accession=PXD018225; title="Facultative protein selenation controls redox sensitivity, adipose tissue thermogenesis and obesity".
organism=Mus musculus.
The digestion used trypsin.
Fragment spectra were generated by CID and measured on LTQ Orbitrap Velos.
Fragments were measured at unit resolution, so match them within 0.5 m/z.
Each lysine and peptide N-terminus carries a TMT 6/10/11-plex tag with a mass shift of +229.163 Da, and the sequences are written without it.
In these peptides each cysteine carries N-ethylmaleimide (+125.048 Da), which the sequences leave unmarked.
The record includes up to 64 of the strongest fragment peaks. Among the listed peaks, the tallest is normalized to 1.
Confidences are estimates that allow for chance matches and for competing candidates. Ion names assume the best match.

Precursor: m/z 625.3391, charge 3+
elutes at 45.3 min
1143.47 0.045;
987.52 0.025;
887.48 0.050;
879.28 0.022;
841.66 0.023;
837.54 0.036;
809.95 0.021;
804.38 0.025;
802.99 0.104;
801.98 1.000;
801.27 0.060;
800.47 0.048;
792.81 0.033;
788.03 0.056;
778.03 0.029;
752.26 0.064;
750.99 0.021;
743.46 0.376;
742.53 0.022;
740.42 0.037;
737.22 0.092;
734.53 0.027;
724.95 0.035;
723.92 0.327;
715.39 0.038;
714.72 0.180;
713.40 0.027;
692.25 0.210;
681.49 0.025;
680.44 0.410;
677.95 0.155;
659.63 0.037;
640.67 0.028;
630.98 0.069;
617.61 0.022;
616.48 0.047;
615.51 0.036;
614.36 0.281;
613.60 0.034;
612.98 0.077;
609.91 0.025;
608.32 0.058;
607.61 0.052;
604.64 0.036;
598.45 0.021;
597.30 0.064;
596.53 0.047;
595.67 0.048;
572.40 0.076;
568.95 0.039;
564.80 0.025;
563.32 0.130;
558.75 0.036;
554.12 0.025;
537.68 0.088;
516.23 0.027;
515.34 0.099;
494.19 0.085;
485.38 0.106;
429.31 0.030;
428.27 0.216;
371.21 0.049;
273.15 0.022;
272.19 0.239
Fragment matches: 272.19 y2 +PR, 371.21 y3 +V, 428.27 y4 +G, 614.36 y6 +VS, 713.40 y7 +V, 800.47 y8 +S, 887.48 y9 +S, 616.48 y12 2+ +GTW, 987.52 b8, 494.19 b8 2+, 630.98 b11 2+ +SSV, 723.92 b13 2+ +VS, 801.98 b15 2+ +GV, 597.30 y6-NH3, 485.38 b8-H2O 2+, 743.46 b14-H2O 2+, 515.34 y5 or b3, 537.68 b9 2+ or y10 2+, 680.44 y14 2+ or b12 2+, 429.31 y4 iso1, 598.45 y6-NH3 iso1, 615.51 y6 iso1
Peptide matches:
* TSPAGGTWSSVVSGVPR | secure
Monoisotopic mass: 1872.9897 Da
Precursor error: +3.1 ppm
Bond coverage: 8 of 16
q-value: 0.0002
Protein: Ataxin-2 (Atxn2, O70305)
Position in protein: 635-651
Species: Mus musculus
Precursor neutral mass: 1872.995 Da
Residues whose order the peaks leave open: T1-G5, G6-W8, V12-S13, P16-R17